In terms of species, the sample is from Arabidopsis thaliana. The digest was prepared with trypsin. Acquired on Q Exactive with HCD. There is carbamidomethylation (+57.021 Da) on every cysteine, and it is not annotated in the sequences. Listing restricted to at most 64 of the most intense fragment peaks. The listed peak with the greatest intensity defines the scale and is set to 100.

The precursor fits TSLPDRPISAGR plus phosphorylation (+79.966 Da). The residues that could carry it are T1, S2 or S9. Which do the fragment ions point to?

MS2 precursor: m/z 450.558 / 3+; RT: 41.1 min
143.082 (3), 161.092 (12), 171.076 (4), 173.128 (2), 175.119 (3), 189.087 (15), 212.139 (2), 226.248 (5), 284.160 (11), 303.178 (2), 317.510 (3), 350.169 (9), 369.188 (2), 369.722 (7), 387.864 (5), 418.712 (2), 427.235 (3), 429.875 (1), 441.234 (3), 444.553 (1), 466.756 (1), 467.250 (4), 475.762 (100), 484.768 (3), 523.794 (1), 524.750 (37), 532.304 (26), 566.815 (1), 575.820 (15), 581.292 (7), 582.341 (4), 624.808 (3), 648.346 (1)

The answer is S9, corresponding to TSLPDRPIS(+79.97)AGR. b2 at 189.087, y9^2+ at 524.750 and y10^2+ at 581.292 can be explained by S9 but not by S2. The ions b2 at 189.087, y9^2+ at 524.750 and y10^2+ at 581.292 fit S9 and not T1.

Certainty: near certain
Explained peaks: 475.762 y9-H3PO4^2+, 524.750 y9^2+, 532.304 y10-H3PO4^2+, 189.087 b2, 575.820 y11-H3PO4^2+, 161.092 a2, 284.160 b3-H2O, 350.169 y9^3+, 369.722 y7-H3PO4^2+, 581.292 y10^2+, 387.864 y10^3+, 171.076 b2-H2O, 582.341 y6-H3PO4, 427.235 y8-H3PO4^2+, 624.808 y11^2+, 175.119 y1, 418.712 y7^2+, 369.188 PDR internal, 303.178 y3, 444.553 parent-H2O^3+